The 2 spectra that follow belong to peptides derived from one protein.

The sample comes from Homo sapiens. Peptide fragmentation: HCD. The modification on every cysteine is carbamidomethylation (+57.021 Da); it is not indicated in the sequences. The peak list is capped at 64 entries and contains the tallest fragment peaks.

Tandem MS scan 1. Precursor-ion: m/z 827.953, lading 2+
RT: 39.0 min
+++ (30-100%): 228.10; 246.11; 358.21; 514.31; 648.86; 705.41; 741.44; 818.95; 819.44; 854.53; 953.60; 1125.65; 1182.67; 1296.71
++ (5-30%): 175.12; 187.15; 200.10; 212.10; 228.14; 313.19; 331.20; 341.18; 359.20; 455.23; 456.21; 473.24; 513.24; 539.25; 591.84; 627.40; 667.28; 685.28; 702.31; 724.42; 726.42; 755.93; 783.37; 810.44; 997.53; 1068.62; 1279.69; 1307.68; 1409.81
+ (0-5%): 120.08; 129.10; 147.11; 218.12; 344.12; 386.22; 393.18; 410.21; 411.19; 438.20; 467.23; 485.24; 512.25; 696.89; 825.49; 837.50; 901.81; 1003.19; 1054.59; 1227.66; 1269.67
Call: SGTLNGGDVINLRPNK - almost certain
Ions assigned: 147.11 y1 | 358.21 y3 | 514.31 y4 | 627.40 y5 | 741.44 y6 | 854.53 y7 | 953.60 y8 | 1068.62 y9 | 1125.65 y10 | 1182.67 y11 | 591.84 y11^2+ | 1296.71 y12 | 648.86 y12^2+ | 1409.81 y13 | 705.41 y13^2+ | 755.93 y14^2+ | 246.11 b3 | 359.20 b4 | 473.24 b5 | 702.31 b8 | 129.10 y1-H2O | 724.42 y6-NH3 | 837.50 y7-NH3 | 696.89 y13-NH3^2+ | 228.10 b3-H2O | 341.18 b4-H2O | 455.23 b5-H2O | 456.21 b5-NH3 | 512.25 b6-H2O | 513.24 b6-NH3 | 685.28 b8-NH3 | 783.37 b9-H2O | 1279.69 b13-H2O | 218.12 a3 | 331.20 a4 | 818.95 parent-H2O^2+ | 819.44 parent-NH3^2+ | 212.10 internal PN | 228.14 internal LN | 344.12 internal NGGD

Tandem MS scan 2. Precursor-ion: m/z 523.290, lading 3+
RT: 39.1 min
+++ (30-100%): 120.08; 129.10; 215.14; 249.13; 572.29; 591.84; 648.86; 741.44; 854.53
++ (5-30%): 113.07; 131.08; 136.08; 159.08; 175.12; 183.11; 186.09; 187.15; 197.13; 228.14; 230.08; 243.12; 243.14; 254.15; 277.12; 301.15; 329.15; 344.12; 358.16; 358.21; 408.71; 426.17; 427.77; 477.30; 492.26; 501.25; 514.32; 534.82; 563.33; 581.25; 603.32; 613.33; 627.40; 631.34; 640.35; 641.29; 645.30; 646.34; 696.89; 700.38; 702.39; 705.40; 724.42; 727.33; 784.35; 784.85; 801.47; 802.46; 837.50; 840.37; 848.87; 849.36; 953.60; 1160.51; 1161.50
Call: GTLNGGDVINLRPNK - highly likely
Ions assigned: 131.08 y2^2+ | 358.21 y3 | 514.32 y4 | 627.40 y5 | 741.44 y6 | 854.53 y7 | 427.77 y7^2+ | 953.60 y8 | 477.30 y8^2+ | 534.82 y9^2+ | 563.33 y10^2+ | 591.84 y11^2+ | 648.86 y12^2+ | 705.40 y13^2+ | 159.08 b2 | 129.10 y1-H2O | 724.42 y6-NH3 | 837.50 y7-NH3 | 640.35 y12-NH3^2+ | 696.89 y13-NH3^2+ | 254.15 b3-H2O | 702.39 b14-H2O^2+ | 230.08 internal GGD | 329.15 internal GGDV | 344.12 internal NGGD

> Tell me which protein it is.
Ras-related protein Rab-23 (RAB23, Q9ULC3).

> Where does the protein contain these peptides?
SGTLNGGDVINLRPNK (206-221), GTLNGGDVINLRPNK (207-221).

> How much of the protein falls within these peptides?
16 of 237 residues; coverage 7%.